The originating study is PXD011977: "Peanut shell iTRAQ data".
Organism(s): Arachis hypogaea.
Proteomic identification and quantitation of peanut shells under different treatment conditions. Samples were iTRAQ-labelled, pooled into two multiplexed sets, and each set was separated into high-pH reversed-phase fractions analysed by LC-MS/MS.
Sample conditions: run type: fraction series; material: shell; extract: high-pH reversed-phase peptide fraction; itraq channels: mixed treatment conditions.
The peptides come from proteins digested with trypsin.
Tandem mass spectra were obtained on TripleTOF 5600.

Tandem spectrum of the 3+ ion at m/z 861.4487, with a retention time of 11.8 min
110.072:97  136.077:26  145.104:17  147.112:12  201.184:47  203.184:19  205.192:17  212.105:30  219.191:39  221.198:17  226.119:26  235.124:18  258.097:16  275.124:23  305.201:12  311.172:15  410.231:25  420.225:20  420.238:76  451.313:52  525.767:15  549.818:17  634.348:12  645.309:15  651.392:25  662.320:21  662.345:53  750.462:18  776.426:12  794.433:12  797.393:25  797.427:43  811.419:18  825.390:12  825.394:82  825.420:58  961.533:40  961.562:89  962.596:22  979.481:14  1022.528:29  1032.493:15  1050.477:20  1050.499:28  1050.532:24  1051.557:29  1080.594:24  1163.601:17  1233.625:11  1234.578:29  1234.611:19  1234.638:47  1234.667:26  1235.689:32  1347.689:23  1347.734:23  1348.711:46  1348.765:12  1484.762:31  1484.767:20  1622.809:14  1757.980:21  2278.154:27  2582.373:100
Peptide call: [iTRAQ8plex]-DQNYPGAIAIHHPNVAEK[iTRAQ8plex] (99%)
Formula: C101[13C]14H180N32[15N]2O33
Monoisotopic mass: 2581.3862 Da
Bond coverage: 13 of 17
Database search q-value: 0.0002
Source protein: Protease 1 (P15636)
Protein positions: 343-360
Precursor neutral mass: 2581.324 Da
Residues the ladder does not order: Q2-N3, P5-G6, P13-N14, A16-E17
Fragment assignments:
  2582.373 precursor
  110.072 imm H
  961.562 y6
  825.394 b4
  420.238 b1
  662.345 b3
  451.313 y1
  1234.638 b9
  1235.689 y8
  212.105 PN internal
  1022.528 a7
  226.119 PGA internal
  136.077 imm Y
  651.392 y3
  1050.532 b7
  1080.594 y7-H2O
  275.124 HH internal
  1347.734 b10
  1757.980 y14
  1484.767 b11
  750.462 y4
  811.419 b12++
  235.124 HP internal
  1163.601 b8
  549.818 y7++
  311.172 PNV internal
  645.309 b3-NH3
  1032.493 b7-H2O
  979.481 b6
  1348.765 y9
  634.348 a3